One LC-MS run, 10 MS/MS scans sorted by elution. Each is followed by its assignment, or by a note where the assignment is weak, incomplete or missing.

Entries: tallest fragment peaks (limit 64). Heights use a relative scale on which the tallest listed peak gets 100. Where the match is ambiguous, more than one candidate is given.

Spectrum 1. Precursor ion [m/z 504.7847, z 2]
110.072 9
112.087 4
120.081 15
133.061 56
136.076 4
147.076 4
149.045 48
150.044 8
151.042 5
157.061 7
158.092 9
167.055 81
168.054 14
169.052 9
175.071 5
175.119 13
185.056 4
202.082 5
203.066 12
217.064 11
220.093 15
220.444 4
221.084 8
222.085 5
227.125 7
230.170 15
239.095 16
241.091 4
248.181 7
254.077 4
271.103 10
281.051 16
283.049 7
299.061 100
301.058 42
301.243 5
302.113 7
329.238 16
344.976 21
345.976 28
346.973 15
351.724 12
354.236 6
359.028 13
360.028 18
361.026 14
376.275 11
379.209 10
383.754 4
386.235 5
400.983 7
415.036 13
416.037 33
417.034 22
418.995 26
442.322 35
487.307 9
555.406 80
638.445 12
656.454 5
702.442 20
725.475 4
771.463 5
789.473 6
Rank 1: (+229.16)-VLLM(+15.99)SSN, probability 0.99
Calculated monoisotopic mass: 1007.5524 Da; Cleavages seen: 6 of 6
Peak identities: 133.061: y1, 202.082: y2-H2O, 203.066: y2-NH3, 220.093: y2, 230.170: tag ion, 301.243: a1, 329.238: b1, 442.322: b2, 555.406: b3, 638.445: b4-CH4SO, 702.442: b4, 725.475: b5-CH4SO, 771.463: b5-H2O, 789.473: b5

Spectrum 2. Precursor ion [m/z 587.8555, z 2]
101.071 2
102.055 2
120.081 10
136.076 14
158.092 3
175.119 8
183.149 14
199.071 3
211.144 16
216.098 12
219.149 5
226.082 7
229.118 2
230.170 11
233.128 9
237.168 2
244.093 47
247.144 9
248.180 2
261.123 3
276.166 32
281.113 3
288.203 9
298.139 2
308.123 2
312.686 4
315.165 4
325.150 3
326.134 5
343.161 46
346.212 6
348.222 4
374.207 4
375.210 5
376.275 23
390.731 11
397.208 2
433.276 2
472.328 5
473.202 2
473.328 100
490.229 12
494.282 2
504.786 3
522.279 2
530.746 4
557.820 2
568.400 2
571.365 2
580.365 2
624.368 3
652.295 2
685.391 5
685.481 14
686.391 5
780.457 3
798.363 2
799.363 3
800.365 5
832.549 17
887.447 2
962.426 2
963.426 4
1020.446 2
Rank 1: NEVFVLPK(+229.16), probability 0.98
Calculated monoisotopic mass: 1173.6960 Da; Cleavages seen: 5 of 7
Peak identities: 102.055: immonium E, 120.081: immonium F, 183.149: internal LP-CO, 211.144: internal LP, 216.098: a2, 219.149: internal VF-CO, 226.082: b2-H2O, 229.118: internal EV, 230.170: tag ion, 244.093: b2, 247.144: internal VF, 315.165: a3, 325.150: b3-H2O, 326.134: b3-NH3, 343.161: b3, 346.212: internal VFV, 376.275: y1, 473.202: b4-NH3, 473.328: y2, 490.229: b4, 568.400: y3-H2O, 685.481: y4, 832.549: y5

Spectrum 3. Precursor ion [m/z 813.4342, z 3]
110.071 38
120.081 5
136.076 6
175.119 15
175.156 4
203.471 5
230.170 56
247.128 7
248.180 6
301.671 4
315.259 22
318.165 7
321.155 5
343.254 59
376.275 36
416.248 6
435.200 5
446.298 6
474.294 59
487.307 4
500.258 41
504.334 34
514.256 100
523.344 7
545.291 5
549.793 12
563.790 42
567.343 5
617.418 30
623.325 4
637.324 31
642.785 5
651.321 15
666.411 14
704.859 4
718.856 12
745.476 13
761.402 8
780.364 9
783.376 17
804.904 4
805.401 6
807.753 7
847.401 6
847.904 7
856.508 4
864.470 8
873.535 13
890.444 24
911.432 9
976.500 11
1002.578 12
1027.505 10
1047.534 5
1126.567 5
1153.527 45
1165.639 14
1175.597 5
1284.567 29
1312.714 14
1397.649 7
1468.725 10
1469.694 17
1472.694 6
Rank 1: (+229.16)-ALW(+31.99)EEHVFYEQQLQK(+229.16), probability 0.80
Peak identities: 110.071: immonium H, 120.081: immonium F, 136.076: immonium Y, 230.170: tag ion, 376.275: y1, 487.307: y2-NH3, 504.334: y2, 514.256: b6++, 563.790: b7++, 617.418: y3, 637.324: b8++, 718.856: b9++, 745.476: y4, 761.402: b4, 783.376: b10++, 807.753: precursor-NH3+++, 847.401: b11++, 847.904: b11++ isotope, 856.508: y5-NH3, 873.535: y5, 890.444: b5, 911.432: b12++, 1002.578: y6, 1027.505: b6, 1126.567: b7, 1165.639: y7, 1312.714: y8

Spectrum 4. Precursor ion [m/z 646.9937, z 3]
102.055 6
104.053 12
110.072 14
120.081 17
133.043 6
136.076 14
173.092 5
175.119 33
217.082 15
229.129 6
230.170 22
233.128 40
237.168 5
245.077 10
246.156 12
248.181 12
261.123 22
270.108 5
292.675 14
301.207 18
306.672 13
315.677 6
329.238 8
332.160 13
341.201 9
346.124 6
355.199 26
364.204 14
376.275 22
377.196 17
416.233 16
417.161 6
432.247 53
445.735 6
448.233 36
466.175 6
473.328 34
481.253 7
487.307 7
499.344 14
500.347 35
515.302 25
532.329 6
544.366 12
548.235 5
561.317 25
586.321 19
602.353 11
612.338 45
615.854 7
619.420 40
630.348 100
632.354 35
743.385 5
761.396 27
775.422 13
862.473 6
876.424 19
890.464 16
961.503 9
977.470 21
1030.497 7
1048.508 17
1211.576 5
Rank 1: (+229.16)-AMPTPYATDEALAMAR with an M+1 precursor, probability 0.99
Calculated monoisotopic mass: 1936.9590 Da; Cleavages seen: 14 of 15
Peak identities: 102.055: immonium E, 104.053: immonium M, 136.076: immonium Y, 173.092: internal AT, 175.119: y1, 217.082: internal TD, 229.129: y2-NH3, 230.170: tag ion, 233.128: internal PY-CO, 245.077: internal DE, 246.156: y2, 261.123: internal PY, 301.207: b1, 332.160: internal PYA, 346.124: internal TDE, 377.196: y3, 417.161: internal ATDE, 432.247: b2, 448.233: y4, 548.235: internal PYATD, 561.317: y5, 602.353: a4, 612.338: b4-H2O, 630.348: b4, 632.354: y6, 743.385: y7-H2O, 761.396: y7, 862.473: a6, 876.424: y8, 890.464: b6, 961.503: b7, 977.470: y9, 1030.497: y10-H2O, 1048.508: y10, 1211.576: y11

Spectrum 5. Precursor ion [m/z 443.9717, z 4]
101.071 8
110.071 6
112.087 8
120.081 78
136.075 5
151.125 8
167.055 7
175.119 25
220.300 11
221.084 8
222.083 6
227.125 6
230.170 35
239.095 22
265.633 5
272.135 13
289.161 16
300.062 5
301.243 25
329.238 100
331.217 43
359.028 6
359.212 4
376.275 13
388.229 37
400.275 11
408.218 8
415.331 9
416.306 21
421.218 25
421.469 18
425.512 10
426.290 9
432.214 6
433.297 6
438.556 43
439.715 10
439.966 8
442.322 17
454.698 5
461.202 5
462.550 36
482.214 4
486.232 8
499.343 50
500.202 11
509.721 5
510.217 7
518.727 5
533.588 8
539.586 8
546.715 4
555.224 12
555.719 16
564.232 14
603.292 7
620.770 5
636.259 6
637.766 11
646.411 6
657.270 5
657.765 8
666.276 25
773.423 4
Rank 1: (+229.16)-VLGFQC(+57.02)IGAGDVNR with a calcium ion in place of two protons (+37.947 Da); the site is not settled, probability 0.90
Peak identities: 101.071: immonium Q, 112.087: immonium R-NH3, 120.081: immonium F, 175.119: y1, 230.170: tag ion, 272.135: y2-NH3, 289.161: y2, 301.243: a1, 329.238: b1, 388.229: y3, 439.715: precursor-NH3++++, 439.966: precursor-NH3++++ isotope, 442.322: b2, 499.343: b3, 500.202: y9++, 555.224: y10-H2O++, 555.719: y10-NH3++, 564.232: y10++, 637.766: y11++, 646.411: b4, 657.270: y12-H2O++, 657.765: y12-NH3++, 666.276: y12++

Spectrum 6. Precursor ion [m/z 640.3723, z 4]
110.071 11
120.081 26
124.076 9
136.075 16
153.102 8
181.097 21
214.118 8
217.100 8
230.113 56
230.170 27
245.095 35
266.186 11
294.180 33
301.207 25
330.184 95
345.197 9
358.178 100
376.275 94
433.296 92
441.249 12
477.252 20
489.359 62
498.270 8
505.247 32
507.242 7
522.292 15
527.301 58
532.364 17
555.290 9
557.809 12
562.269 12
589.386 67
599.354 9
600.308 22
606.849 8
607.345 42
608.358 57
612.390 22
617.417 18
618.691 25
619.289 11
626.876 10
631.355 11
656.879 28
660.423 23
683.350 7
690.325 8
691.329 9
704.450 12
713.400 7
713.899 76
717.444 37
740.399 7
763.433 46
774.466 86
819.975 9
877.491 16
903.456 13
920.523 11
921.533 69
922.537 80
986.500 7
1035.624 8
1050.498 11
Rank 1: (+229.16)-N(+0.98)EK(+229.16)PDAVVNVLDTSQLK(+229.16), probability 0.99
Calculated monoisotopic mass: 2557.4572 Da; Cleavages seen: 13 of 16
Peak identities: 230.170: tag ion, 345.197: b1, 376.275: y1, 489.359: y2, 522.292: b5++, 557.809: b6++, 607.345: b7++, 617.417: y3, 656.879: b8++, 704.450: y4, 713.899: b9++, 763.433: b10++, 819.975: b11++, 877.491: b12++, 920.523: y6

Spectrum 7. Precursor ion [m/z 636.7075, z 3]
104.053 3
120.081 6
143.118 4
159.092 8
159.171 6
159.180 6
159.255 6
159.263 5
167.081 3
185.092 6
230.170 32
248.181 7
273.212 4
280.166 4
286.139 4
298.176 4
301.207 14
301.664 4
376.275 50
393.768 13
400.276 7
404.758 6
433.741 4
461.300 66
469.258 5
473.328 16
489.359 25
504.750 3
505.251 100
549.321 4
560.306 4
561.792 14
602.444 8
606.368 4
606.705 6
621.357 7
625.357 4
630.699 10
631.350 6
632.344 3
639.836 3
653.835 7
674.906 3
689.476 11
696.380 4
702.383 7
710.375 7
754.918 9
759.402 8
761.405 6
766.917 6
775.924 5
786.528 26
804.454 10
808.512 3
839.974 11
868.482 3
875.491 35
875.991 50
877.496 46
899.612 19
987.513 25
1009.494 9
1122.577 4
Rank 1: (+229.16)-AVC(+57.02)AAGIDLPSLIK(+229.16) with a sodium ion in place of a proton (+21.982 Da) (unlocalised), probability 0.90
Peak identities: 230.170: tag ion, 273.212: a1, 280.166: internal LPS-H2O, 298.176: internal LPS, 301.207: b1, 376.275: y1, 393.768: y5++, 400.276: b2, 489.359: y2, 560.306: b3, 602.444: y3, 630.699: precursor-H2O+++, 674.906: y11++, 689.476: y4, 702.383: b5, 754.918: y12++, 759.402: b6, 786.528: y5, 804.454: y13++, 899.612: y6, 1009.494: b8, 1122.577: b9

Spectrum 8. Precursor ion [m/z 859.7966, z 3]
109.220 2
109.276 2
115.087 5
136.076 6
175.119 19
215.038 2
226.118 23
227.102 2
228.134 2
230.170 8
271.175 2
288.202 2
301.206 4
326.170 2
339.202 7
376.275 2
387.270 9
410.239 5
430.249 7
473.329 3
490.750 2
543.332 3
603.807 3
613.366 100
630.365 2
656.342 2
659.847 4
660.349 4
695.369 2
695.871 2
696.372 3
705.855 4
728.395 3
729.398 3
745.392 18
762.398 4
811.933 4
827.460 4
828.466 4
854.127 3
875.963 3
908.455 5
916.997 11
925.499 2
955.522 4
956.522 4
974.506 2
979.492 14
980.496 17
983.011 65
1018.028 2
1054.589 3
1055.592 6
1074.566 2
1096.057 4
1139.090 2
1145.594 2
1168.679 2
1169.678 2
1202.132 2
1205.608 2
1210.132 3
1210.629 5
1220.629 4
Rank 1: no confident match

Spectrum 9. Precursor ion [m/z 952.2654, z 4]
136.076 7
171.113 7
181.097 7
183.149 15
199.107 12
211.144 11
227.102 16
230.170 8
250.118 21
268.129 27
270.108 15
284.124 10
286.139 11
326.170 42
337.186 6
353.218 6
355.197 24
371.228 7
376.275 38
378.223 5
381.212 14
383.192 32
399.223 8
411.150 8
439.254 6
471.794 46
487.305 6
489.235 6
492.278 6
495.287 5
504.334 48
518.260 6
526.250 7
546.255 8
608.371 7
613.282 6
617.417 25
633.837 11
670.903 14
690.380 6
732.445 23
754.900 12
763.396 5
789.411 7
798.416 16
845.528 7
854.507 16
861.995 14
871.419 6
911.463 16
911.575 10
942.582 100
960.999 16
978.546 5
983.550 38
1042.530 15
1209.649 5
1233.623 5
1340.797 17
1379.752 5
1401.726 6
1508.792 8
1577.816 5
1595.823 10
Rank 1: (+229.16)-HQLFVEPEGLESPEVYPN(+0.98)GIPTSLPLDIQK(+229.16), probability 0.90
Calculated monoisotopic mass: 3805.0232 Da; Cleavages seen: 20 of 29
Peak identities: 136.076: immonium Y, 171.113: internal GL, 181.097: internal PT-H2O, 183.149: internal IP-CO, 199.107: internal PT, 211.144: internal IP, 227.102: internal EP, 230.170: tag ion, 270.108: internal PN(+0.98)G, 284.124: internal PEG, 286.139: internal N(+0.98)GI, 326.170: internal VEP, 376.275: y1, 378.223: b4++, 383.192: internal PN(+0.98)GI, 399.223: internal IPTS, 439.254: internal LPLD, 471.794: y6++, 487.305: y2-NH3, 489.235: internal PEVY, 492.278: b6++, 495.287: b2, 504.334: y2, 526.250: internal PEGLE, 608.371: b3, 613.282: internal PEGLES, 617.417: y3, 633.837: b9++, 670.903: y10++, 690.380: b10++, 732.445: y4, 754.900: b11++, 789.411: b12-H2O++, 798.416: b12++, 845.528: y5, 854.507: b5, 861.995: y14++, 911.463: b14++, 942.582: y6, 960.999: b15++, 983.550: b6, 1042.530: b16++, 1209.649: b8, 1233.623: b20++, 1340.797: y10, 1379.752: b10, 1508.792: b11, 1577.816: b12-H2O, 1595.823: b12

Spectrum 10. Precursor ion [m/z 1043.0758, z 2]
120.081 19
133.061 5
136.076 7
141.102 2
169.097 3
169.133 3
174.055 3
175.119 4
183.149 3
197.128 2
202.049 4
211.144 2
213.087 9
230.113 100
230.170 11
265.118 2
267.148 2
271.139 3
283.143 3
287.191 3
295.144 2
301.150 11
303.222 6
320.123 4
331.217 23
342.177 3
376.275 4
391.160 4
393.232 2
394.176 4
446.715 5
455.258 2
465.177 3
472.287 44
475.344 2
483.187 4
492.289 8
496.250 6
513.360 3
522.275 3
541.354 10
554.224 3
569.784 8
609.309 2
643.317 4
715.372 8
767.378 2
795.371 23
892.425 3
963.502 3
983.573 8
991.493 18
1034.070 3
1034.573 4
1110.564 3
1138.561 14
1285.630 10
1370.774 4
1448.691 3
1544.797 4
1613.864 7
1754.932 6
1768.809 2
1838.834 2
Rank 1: (+229.16)-TPLPLLEVYDAGDPISR, probability 0.60
Peak identities: 136.076: immonium Y, 175.119: y1, 230.170: tag ion, 303.222: a1, 331.217: b1, 455.258: y4-NH3, 472.287: y4, 513.360: a3, 541.354: b3, 715.372: y7, 1034.070: precursor-H2O++, 1034.573: precursor-H2O++ isotope, 1370.774: b10, 1544.797: y14, 1613.864: b13, 1754.932: y16

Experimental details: Sampled organism(s): Oceanidesulfovibrio marinus. Sample details: run type: fraction series; strain: CS1; material: cells. Proteolytic enzyme: trypsin. Instrument: Q Exactive Plus, HCD.